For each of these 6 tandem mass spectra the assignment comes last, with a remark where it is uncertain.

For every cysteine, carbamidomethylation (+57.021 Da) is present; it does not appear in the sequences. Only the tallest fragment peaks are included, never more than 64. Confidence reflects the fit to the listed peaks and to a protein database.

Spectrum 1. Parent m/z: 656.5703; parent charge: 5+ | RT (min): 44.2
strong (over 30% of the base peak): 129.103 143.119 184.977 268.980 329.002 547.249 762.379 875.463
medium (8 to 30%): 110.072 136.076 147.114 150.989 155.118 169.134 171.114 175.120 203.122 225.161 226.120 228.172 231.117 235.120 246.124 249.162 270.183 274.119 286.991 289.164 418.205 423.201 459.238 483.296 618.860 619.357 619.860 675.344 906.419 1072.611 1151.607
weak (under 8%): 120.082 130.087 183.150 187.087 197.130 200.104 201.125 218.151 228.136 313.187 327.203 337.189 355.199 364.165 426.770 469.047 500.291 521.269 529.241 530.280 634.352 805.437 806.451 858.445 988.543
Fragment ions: 110.072 immonium H, 136.076 immonium Y, 143.119 a2, 171.114 b2, 175.120 y1, 270.183 b3, 289.164 y3, 355.199 int PGSI, 418.205 y4, 483.296 int PGSIK, 500.291 b5, 529.241 y5-H2O, 547.249 y5, 675.344 y6, 762.379 y7, 875.463 y8, 988.543 y9, 1151.607 y10
Putative IDs:
1. GLVMVKPGSIKPHQKVEAQVYILSKEEGGR picked at isotope +1, probability 90%

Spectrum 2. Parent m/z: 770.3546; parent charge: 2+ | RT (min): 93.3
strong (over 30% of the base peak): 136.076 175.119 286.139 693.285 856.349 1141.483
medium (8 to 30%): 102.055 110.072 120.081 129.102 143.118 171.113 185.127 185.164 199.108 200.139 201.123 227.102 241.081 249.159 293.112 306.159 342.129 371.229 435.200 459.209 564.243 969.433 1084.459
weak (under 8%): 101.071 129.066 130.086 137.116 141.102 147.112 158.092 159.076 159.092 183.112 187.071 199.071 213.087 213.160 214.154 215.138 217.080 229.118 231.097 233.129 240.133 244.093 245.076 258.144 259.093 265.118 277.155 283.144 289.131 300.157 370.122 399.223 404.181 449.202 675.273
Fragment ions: 102.055 a1, 136.076 immonium Y, 143.118 int LG-CO, 158.092 y1-NH3, 171.113 int LG, 175.119 y1, 201.123 int DL-CO, 229.118 int DL, 231.097 int EE-CO, 241.081 int EE-H2O, 249.159 int LY-CO, 259.093 int EE, 265.118 int YE-CO, 277.155 int LY, 286.139 int LGD, 289.131 y2-NH3, 293.112 int YE, 306.159 y2, 399.223 int LGDL, 435.200 y3, 449.202 int GDLY, 564.243 y4, 675.273 y5-H2O, 693.285 y5, 856.349 y6, 969.433 y7, 1084.459 y8, 1141.483 y9
Putative IDs:
1. [Acetyl]-SRLGDLYEEEMR, probability 90%

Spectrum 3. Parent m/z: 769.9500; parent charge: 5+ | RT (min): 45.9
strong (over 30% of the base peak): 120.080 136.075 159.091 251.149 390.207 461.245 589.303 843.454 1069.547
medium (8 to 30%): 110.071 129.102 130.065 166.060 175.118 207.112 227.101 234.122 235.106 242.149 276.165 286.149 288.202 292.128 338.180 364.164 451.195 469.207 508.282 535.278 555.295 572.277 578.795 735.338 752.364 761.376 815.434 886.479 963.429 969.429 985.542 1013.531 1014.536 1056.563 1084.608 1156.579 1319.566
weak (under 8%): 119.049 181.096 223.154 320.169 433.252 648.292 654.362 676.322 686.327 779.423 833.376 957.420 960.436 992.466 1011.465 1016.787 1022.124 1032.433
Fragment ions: 110.071 immonium H, 136.075 immonium Y, 159.091 immonium W, 175.118 y1, 223.154 a2, 227.101 int PE, 251.149 b2, 286.149 y6-H2O++, 292.128 int YQ, 320.169 b3-H2O, 338.180 b3, 390.207 y4, 433.252 b4-H2O, 461.245 y5, 508.282 b5, 572.277 y6-NH3, 589.303 y6, 735.338 y7-NH3, 752.364 y7, 960.436 b9-H2O
Putative IDs:
1. LHSLGPEDEGVYHCAPSAWVQHADYSWYQAGSAR picked at isotope +1, probability 80%
2. LHSLGPEDEGVYHCAPSAWVQ[Deamidated]HADYSWYQAGSAR, probability 10%

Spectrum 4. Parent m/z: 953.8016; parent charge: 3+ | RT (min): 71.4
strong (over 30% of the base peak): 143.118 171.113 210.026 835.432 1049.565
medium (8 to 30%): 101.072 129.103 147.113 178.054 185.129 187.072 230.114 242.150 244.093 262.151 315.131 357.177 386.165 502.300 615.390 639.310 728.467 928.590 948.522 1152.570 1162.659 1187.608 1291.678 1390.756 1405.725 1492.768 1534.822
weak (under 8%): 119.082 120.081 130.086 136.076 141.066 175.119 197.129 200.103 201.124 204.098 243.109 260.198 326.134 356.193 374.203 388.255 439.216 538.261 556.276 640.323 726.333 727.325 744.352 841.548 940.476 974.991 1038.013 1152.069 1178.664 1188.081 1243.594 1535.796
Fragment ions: 101.072 immonium Q, 129.103 y1-H2O, 130.086 y1-NH3, 136.076 immonium Y, 143.118 a2, 147.113 y1, 171.113 b2, 242.150 b3, 260.198 y2, 315.131 int ADQ, 356.193 int LNQ, 357.177 b4, 386.165 int ADQA, 388.255 y3, 502.300 y4, 538.261 b6-H2O, 556.276 b6, 615.390 y5, 639.310 b7-H2O, 728.467 y6, 841.548 y7, 928.590 y8, 1152.069 y21++, 1152.570 y21++ iso1, 1178.664 y10, 1187.608 y22++, 1390.756 y12, 1534.822 y14
Putative IDs:
1. AVADQATQNNSSHGSPDSYSLLLNQLK picked at isotope +1, probability 60%
2. AVADQATQN[Deamidated]NSSHGSPDSYSLLLNQLK, probability 15%
3. AVADQATQNN[Deamidated]SSHGSPDSYSLLLNQLK, probability 15%

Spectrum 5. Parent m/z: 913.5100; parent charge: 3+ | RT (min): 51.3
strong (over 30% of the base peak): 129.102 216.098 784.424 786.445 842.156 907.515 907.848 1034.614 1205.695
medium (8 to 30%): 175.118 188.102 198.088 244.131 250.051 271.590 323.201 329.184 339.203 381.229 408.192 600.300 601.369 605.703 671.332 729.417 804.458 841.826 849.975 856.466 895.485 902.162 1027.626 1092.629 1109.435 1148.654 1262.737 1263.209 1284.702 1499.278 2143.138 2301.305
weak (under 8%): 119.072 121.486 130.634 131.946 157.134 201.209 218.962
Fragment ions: 175.118 y1, 188.102 a2, 198.088 b2-H2O, 216.098 b2, 244.131 int DK, 329.184 b3, 601.369 y5, 671.332 b6, 784.424 y14-H2O++, 786.445 y7, 841.826 y22+++, 842.156 y22+++ iso1, 849.975 y15++, 856.466 b15++, 895.485 b8-NH3, 907.515 p-H2O+++, 907.848 p-NH3+++, 1027.626 y9, 1034.614 y18++, 1148.654 y20++, 1205.695 y21++, 1284.702 y11
Putative IDs:
1. NTLNIDKLKIETAQELKNAEIALR, probability 90%

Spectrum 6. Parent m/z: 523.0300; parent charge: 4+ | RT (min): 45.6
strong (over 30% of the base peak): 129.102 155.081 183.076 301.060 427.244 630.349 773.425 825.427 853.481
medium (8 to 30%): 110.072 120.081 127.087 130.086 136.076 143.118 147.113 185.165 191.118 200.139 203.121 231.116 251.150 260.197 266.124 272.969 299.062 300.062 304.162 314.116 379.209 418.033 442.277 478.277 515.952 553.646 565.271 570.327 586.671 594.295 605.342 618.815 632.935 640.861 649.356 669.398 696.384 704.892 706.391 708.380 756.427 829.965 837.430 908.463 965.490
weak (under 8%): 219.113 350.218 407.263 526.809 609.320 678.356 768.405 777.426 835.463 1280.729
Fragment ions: 110.072 immonium H, 120.081 immonium F, 129.102 y1-H2O, 130.086 y1-NH3, 136.076 immonium Y, 147.113 y1, 183.076 b2-H2O, 200.139 int AK, 203.121 int MV-CO, 231.116 int MV, 251.150 int IH, 260.197 y2, 266.124 int HQ, 314.116 b3-H2O, 350.218 int VIH, 379.209 int IHQ, 407.263 y3, 427.244 y7++, 478.277 int VIHQ, 515.952 y13+++, 526.809 y9++, 553.646 y14+++, 570.327 y4, 586.671 y15+++, 594.295 int PSVYF, 630.349 y16+++, 640.861 y11++, 649.356 y17+++, 669.398 y5, 696.384 y12-NH3++, 704.892 y12++, 756.427 y6, 773.425 y13++, 829.965 y14++, 835.463 y7-H2O, 853.481 y7, 908.463 b8, 1280.729 y11
Putative IDs:
1. [Acetyl]-TGMVIHQVEAKPSVYFIK, probability 90%

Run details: Sample: Homo sapiens. Digest: trypsin. Ions fragmented via HCD.